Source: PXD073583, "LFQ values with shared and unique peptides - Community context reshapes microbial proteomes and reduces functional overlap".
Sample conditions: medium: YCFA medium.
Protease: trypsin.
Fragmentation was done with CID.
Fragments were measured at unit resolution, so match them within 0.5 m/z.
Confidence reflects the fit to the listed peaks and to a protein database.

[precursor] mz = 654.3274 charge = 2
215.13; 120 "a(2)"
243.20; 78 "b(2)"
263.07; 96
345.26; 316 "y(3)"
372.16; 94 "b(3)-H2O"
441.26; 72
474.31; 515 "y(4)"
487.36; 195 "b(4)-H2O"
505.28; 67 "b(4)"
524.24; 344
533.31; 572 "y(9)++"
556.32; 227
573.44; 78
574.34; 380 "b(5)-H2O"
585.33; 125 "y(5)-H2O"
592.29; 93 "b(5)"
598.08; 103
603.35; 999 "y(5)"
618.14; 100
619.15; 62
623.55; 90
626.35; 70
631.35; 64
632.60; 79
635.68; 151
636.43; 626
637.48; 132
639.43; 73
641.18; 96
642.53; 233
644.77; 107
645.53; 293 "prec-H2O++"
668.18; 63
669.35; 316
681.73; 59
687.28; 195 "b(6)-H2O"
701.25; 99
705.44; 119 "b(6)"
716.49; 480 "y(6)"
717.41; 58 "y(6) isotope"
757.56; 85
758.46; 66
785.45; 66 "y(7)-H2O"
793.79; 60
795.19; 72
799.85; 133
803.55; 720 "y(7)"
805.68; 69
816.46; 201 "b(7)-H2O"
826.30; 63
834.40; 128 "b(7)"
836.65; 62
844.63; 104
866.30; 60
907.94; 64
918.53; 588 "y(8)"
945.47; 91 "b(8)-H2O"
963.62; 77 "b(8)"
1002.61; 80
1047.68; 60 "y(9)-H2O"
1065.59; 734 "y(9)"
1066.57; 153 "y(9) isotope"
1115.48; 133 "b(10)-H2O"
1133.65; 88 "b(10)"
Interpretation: EIFDSLEEGLR [near certain, 99%]
Modified residues: none
Molecular formula: C57H90N14O21
Theoretical neutral mass: 1306.6405 Da
Mass error: -0.2 ppm
Share of listed intensity explained: 65%
Bond coverage: 8 of 10
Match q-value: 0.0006
From protein: EAL domain, c-di-GMP-specific phosphodiesterase class I (Or its enzymatically inactive variant) (SAMN02745229_03662, A0A1M6E5J0)
Species: Butyrivibrio fibrisolvens
Observed mass: 1306.640 Da